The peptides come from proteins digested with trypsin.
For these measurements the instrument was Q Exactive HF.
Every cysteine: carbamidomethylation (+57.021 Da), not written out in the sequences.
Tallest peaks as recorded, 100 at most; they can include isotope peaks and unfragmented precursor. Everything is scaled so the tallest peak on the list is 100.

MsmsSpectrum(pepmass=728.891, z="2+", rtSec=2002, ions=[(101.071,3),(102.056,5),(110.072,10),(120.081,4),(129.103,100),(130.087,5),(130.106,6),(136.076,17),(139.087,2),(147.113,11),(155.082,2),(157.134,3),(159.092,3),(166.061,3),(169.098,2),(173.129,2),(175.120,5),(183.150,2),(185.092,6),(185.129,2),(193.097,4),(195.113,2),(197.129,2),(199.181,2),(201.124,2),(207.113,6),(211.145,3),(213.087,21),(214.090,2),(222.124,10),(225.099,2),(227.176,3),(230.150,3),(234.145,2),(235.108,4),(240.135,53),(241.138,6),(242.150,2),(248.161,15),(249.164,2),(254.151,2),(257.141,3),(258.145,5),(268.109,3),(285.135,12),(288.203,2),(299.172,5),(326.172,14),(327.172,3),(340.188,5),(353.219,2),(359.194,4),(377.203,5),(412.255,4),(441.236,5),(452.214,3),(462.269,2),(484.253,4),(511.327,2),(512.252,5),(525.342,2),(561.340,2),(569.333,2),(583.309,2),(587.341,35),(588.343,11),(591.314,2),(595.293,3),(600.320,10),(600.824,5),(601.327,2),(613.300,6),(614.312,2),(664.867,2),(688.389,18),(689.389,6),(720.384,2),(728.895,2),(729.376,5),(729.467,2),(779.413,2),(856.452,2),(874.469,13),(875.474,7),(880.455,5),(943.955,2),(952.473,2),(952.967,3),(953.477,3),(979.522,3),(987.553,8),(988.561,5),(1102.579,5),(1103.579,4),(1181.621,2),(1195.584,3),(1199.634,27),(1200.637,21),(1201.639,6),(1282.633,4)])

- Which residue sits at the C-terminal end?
  That is lysine (K).

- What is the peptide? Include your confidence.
  - EKPDLWTPLETK [almost certain, 99%]

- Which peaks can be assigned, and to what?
  y1-H2O+ 129.103
b2-H2O+ 240.135
y5+ 587.341
y10+ 1199.634
internal PD 213.087
y10+ isotope 1200.637
y6+ 688.389
y2+ 248.161
internal PDL 326.172
y7+ 874.469
y1+ 147.113
y5+ isotope 588.343
y10++ 600.320
y8+ 987.553
y7+ isotope 875.474
y6+ isotope 689.389
internal PDLWT 613.300
b2-H2O+ isotope 241.138
internal PD-CO 185.092
y1-H2O+ isotope 130.106
y10+ 2nd isotope 1201.639
y10++ isotope 600.824
y8+ isotope 988.561
y9+ 1102.579
y1-NH3+ 130.087
internal PLE 340.188
internal TPLE 441.236
b2+ 258.145
a1+ 102.056
y3+ 377.203
internal PDLW 512.252
y3-H2O+ 359.194
y9+ isotope 1103.579
b8++ 484.253
internal PL 211.145
internal PDL isotope 327.172
immonium W 159.092
b4-H2O+ 452.214
a2+ 230.150
prec++ 728.895
y10++ 2nd isotope 601.327
y5-H2O+ 569.333
internal PL-CO 183.150
internal PD isotope 214.090
y10-H2O++ 591.314
y10-H2O+ 1181.621
y2+ isotope 249.164
y7-H2O+ 856.452
b5+ 583.309

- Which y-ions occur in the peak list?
  y1, y2, y3, y5, y6, y7, y8, y9 and y10.

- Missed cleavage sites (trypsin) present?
  No, none.

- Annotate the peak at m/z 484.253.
  The peak at m/z 484.253 belongs to b8++, i.e. the first 8 residues (EKPDLWTP), charge 2+.

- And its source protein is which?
  CSP (Q869E9, Locusta migratoria), residues 78 to 89 (other genes whose proteins hold it: 1).